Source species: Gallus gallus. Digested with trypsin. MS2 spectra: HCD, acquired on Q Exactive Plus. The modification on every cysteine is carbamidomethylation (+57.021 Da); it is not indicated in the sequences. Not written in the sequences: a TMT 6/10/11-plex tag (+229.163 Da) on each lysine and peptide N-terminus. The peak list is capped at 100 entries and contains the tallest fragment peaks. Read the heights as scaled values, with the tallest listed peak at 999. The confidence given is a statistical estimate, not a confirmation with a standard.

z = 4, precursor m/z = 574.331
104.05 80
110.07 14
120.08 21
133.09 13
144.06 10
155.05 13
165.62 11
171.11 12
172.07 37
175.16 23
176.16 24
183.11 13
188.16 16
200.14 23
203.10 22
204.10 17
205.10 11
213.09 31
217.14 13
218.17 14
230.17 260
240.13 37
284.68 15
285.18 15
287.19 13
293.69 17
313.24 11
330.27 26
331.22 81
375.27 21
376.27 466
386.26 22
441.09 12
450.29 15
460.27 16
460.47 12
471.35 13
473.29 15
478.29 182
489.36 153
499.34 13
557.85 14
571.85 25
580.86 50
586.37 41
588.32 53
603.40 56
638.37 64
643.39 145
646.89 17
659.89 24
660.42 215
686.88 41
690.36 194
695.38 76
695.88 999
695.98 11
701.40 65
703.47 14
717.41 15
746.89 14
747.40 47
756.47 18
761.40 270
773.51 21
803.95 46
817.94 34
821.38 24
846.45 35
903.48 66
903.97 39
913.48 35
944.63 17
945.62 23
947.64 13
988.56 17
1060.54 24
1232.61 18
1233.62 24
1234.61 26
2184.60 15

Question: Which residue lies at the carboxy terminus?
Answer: Lysine, K.

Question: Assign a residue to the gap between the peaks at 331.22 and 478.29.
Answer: The interval measures 147.07 and matches phenylalanine (F), residue mass 147.07.

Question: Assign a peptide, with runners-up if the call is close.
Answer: TFPDLKDDMLGNLK - 99%

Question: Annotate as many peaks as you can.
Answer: 104.05 M immonium; 120.08 F immonium; 171.11 internal-LG; 172.07 internal-GN; 213.09 internal-PD; 230.17 intact tag; 293.69 y3-NH3^2; 331.22 b1; 376.27 y1; 450.29 a2; 460.27 b2-H2O; 471.35 y2-H2O; 473.29 internal-KD; 478.29 b2; 489.36 y2; 571.85 b6-H2O^2; 580.86 b6^2; 586.37 y3-NH3; 588.32 internal-KDD; 603.40 y3; 638.37 b7^2; 643.39 y4-NH3; 660.42 y4; 686.88 b8-H2O^2; 690.36 b4; 695.88 b8^2; 701.40 internal-DLKD; 756.47 y5-NH3; 761.40 b9^2; 817.94 b10^2; 846.45 b11^2; 903.48 b12^2; 913.48 internal-PDLKDD

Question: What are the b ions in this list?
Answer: b1, b2, b4, b6, b7, b8, b9, b10, b11 and b12.

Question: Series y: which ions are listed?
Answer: y1, y2, y3 and y4.